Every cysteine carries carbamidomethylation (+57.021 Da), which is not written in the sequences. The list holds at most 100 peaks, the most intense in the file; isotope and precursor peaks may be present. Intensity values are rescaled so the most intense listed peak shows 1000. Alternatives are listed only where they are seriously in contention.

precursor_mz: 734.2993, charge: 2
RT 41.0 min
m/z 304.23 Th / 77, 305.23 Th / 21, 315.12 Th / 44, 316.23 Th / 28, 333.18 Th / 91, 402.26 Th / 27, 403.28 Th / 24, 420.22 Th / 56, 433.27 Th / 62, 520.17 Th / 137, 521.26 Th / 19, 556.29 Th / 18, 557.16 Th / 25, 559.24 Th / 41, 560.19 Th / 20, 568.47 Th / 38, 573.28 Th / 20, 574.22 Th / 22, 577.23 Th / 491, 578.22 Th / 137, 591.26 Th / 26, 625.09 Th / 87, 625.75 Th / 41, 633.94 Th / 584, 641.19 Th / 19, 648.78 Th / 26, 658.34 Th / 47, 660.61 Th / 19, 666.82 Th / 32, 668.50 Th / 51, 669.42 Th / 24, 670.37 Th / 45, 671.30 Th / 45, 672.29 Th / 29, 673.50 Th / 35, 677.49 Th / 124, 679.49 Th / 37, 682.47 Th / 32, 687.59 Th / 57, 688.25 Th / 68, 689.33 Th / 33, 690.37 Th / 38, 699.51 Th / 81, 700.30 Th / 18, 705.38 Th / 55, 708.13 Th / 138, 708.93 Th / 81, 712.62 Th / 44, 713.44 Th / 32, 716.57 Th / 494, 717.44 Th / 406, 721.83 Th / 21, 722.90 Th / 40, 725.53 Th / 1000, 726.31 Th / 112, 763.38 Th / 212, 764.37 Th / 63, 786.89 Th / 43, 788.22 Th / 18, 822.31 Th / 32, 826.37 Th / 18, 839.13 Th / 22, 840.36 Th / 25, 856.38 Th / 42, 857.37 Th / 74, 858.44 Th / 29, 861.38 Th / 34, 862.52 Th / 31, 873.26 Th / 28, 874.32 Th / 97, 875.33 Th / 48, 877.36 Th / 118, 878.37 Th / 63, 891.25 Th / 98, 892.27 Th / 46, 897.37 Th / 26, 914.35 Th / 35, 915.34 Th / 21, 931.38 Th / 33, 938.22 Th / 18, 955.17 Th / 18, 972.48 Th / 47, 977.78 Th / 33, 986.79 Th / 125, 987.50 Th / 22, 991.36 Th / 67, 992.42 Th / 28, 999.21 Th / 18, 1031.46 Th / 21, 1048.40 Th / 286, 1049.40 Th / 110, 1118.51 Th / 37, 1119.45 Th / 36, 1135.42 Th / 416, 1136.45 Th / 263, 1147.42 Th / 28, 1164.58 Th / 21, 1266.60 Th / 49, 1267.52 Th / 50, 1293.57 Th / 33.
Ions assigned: 304.23 (y2) | 433.27 (y3) | 520.17 (y4) | 577.23 (y5) | 763.38 (y6) | 877.36 (y7) | 991.36 (y8) | 1048.40 (y9) | 1135.42 (y10) | 633.94 (y11^2) | 677.49 (y12^2) | 333.18 (b3) | 420.22 (b4) | 591.26 (b6) | 705.38 (b7) | 891.25 (b8) | 1293.57 (b12) | 1031.46 (y9-NH3) | 1118.51 (y10-NH3) | 315.12 (b3-H2O) | 573.28 (b6-H2O) | 574.22 (b6-NH3) | 688.25 (b7-NH3) | 873.26 (b8-H2O) | 874.32 (b8-NH3) | 931.38 (b9-NH3) | 1147.42 (b11-NH3) | 725.53 (prec-H2O^2) | 521.26 (y4+i) | 578.22 (y5+i) | 689.33 (b7-NH3+i) | 764.37 (y6+i) | 875.33 (b8-NH3+i) | 878.37 (y7+i) | 892.27 (b8+i) | 992.42 (y8+i) | 1049.40 (y9+i) | 1136.45 (y10+i)
Best hit: NSMSGNNWGSEER (very high)
Mods: none; Elemental formula: C57H86N20O24S; Theoretical neutral mass: 1466.5845 Da; Precursor mass error: -0.3 ppm; Backbone bonds with an ion: 12 of 12; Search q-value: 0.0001; Protein match: Galectin (A0A8W8LBF2); Observed mass: 1466.584 Da; Order taken from the database: none

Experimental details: The biological material was derived from Magallana gigas. Conditions of this sample: material: gill mitochondria; extract: phosphoprotein-enriched mitochondrial proteins. Cleaved with trypsin. Ions fragmented via CID. Fragments were measured at unit resolution, so match them within 0.5 m/z.